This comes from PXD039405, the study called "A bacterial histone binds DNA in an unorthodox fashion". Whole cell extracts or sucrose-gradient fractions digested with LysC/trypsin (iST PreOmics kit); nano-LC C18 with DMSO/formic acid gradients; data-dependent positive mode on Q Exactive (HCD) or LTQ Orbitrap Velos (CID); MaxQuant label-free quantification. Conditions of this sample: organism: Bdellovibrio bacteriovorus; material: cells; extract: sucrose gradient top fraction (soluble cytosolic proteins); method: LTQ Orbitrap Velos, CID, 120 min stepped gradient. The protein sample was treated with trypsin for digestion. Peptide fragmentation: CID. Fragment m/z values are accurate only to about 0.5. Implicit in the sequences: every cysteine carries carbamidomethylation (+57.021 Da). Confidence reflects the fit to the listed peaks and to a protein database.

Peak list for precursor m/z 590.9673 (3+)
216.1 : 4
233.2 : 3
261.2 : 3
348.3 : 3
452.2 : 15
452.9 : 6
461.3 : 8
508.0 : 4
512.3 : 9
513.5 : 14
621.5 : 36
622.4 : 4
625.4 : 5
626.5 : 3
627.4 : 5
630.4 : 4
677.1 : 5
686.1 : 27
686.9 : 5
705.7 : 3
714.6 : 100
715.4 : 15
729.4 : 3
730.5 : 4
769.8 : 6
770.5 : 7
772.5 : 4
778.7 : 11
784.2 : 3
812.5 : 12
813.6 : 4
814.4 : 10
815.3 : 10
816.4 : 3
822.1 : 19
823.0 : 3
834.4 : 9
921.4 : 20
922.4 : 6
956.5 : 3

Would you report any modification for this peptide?
No modification to report.

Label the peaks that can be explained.
y4+ at 512.3, y5+ +L at 625.4, y6+ +F at 772.5, y8++ +NQ at 508.0, y11++ +GLG at 621.5, y12++ +E at 686.1, y13++ +G at 714.6, y14++ +Q at 778.7, y15++ +S at 822.1, b3+ +GAS at 216.1, b13++ at 630.4

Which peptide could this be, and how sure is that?
GASQGEGLGNQFLSHIR
Assignment confidence: confident

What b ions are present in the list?
b3 and b13.

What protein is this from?
Ribosome-binding ATPase YchF (ychF, A0A1Z3N6N9, Bdellovibrio bacteriovorus), residues 79 to 95.